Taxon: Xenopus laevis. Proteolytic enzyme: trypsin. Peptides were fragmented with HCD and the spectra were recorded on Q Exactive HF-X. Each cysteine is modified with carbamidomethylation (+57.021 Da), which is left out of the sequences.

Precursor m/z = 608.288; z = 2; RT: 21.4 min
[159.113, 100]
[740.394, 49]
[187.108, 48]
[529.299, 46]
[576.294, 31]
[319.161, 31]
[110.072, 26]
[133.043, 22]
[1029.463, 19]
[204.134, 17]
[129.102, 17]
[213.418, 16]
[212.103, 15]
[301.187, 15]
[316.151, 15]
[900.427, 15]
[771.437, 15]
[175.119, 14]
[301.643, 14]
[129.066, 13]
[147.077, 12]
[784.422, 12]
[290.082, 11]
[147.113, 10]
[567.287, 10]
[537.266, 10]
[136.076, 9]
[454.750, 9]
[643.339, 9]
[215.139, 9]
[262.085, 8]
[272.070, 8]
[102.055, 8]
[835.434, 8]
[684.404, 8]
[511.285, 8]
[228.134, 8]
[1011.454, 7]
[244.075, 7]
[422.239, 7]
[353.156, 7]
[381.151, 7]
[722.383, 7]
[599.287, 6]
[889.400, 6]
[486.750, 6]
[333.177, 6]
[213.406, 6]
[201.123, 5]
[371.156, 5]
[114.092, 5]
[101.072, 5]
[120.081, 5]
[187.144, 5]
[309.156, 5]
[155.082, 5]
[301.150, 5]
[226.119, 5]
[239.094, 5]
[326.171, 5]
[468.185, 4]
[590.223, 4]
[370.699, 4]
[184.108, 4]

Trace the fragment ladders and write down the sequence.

Precursor m/z = 608.288, charge = 2+, neutral mass = 1214.561 Da.

Reading the y ions from the C-terminus, with water plus a proton (19.018) as the start:
y1 147.113: +128.095 = K
y2 204.134: +57.021 = G
y3 319.161: +115.027 = a mass that would fit D
y5 529.299: +210.138 = a gap that could be L/I + P
y6 643.339: +114.040 = N
y7 740.394: +97.055 = P
y8 900.427: +160.033 = C(+57.02)
y9 1029.463: +129.036 = E
Whole peptide (MH+) minus the last y ion: 186.11 = a gap that could be S + V

b series, N-terminal end first, starting from the mass of a proton (1.007):
b2 187.108: +186.101 = a gap that could be S + V
b3 316.151: +129.043 = E

Together the steps give [186.101 Da]ECPN[210.138 Da][115.027 Da]GK, with each open stretch written as its mass.

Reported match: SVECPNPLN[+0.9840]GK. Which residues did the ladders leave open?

SV weighs 186.100, for the gap of 186.101.
PL weighs 210.137, for the gap of 210.138.
N[+0.9840] weighs 115.027, for the gap of 115.027.
The whole peptide comes to 1214.560 Da, against 1214.561 measured.

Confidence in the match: near certain
Marked peaks:
mz,ion
102.06,E immonium
129.10,y1-H2O
133.04,C(cam) immonium
147.11,y1
159.11,a2
184.11,int(PN-CO)
187.11,b2
204.13,y2
212.10,int(PN)
262.09,int(EC-CO)
272.07,int(EC-H2O)
290.08,int(EC)
301.15,y3-H2O
309.16,int(PNP)
316.15,b3
319.16,y3
326.17,int(PLN[+0.9840])
370.70,y7(2+)
422.24,int(PNPL)
529.30,y5
537.27,int(PNPLN[+0.9840])
599.29,precursor-H2O(2+)
643.34,y6
740.39,y7
900.43,y8
1011.45,y9-H2O
1029.46,y9